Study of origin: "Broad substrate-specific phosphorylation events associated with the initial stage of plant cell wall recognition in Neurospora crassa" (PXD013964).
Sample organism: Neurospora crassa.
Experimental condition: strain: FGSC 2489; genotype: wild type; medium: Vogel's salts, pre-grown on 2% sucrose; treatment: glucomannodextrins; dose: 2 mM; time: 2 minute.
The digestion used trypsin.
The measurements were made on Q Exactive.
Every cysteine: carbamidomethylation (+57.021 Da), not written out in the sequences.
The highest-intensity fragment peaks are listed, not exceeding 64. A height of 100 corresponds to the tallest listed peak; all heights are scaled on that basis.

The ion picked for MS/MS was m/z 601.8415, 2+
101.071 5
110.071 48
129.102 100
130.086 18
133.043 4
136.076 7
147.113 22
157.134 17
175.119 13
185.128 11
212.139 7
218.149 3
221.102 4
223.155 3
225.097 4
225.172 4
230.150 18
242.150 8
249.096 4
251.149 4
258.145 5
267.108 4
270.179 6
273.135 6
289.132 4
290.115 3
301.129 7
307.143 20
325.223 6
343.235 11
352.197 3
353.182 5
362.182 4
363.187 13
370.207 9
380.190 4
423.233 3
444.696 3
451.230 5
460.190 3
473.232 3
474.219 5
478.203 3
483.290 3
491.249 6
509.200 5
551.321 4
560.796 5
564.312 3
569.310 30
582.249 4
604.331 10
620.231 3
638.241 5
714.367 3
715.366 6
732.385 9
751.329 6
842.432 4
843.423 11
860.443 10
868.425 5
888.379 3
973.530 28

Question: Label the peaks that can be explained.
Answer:
129.102  y1-18
973.530  y8
147.113  y1
230.150  b2
130.086  y1-17
363.187  y3
343.235  b3
843.423  y7-17
860.443  y7
604.331  y5
370.207  internal LQQ
732.385  y6
212.139  b2-18
491.249  y4
325.223  b3-18
715.366  y6-17
101.071  immonium Q
258.145  y2-18
474.219  y4-17
842.432  y7-18
551.321  y9^2
483.290  internal LQQL
473.232  y4-18

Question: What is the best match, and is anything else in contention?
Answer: TKLQQLQSEK - firm

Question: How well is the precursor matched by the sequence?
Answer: The calculated value is m/z 601.8406, and the resulting error is +1.5 ppm.